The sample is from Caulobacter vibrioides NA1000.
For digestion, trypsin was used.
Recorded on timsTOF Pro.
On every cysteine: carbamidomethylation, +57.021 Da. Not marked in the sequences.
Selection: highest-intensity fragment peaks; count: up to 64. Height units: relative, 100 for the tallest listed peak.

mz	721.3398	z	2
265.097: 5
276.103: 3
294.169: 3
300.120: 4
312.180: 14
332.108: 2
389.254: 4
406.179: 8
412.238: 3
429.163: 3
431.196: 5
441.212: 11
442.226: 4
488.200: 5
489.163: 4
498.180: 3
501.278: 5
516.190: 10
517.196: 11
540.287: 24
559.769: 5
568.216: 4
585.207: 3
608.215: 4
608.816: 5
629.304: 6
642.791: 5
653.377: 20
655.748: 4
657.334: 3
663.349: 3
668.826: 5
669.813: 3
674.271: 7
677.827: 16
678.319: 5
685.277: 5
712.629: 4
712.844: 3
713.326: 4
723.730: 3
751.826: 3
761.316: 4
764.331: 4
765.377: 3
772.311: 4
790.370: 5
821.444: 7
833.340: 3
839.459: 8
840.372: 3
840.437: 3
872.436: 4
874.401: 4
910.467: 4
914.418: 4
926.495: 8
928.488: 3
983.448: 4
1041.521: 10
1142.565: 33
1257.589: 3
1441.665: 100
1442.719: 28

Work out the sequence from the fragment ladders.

For the precursor at m/z 721.3398 in charge state 2+, the neutral mass is 1440.665 Da.

Here is the y series, read from the C-terminus and starting from water plus a proton (19.018):
y2 312.180: +293.162 = a gap that fits H + R (order open)
y3 441.212: +129.032 = E
y4 540.287: +99.075 = V
y5 653.377: +113.090 = L/I
y6 839.459: +186.082 = W
y7 926.495: +87.036 = S
y8 1041.521: +115.026 = D
y9 1142.565: +101.044 = T
y10 1257.589: +115.024 = D
MH+ exceeds the last y ion by 184.08, corresponding to a gap that fits P + S (order open)

Reading the b ions from the N-terminus, with a proton (1.007) as the start:
b? 300.120: +299.113 = a stretch that the mass alone does not identify
b? 516.190: +216.070 = a gap that fits D + T, or E + S (order open)

Combined: [184.08 Da]DTDSWLVE[293.162 Da]. These steps give only the mass of each gap. Mass does not tell L from I, so L stands for either.

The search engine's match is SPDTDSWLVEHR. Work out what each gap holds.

184.08: SP, 184.085 by calculation
293.162: HR, 293.160 by calculation
The peptide's calculated mass is 1440.663 Da.

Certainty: 99%
Labelled peaks: y2-H2O = 294.169; b3 = 300.120; y2 = 312.180; internal DTD = 332.108; internal PDTD = 429.163; y3 = 441.212; a5 = 488.200; b5-H2O = 498.180; b5 = 516.190; y4 = 540.287; b6-H2O = 585.207; y10 2+ = 629.304; y5 = 653.377; y11-H2O 2+ = 668.826; y11 2+ = 677.827; y6-H2O = 821.444; y6 = 839.459; y7 = 926.495; b9-H2O = 983.448; y8 = 1041.521; y9 = 1142.565; y10 = 1257.589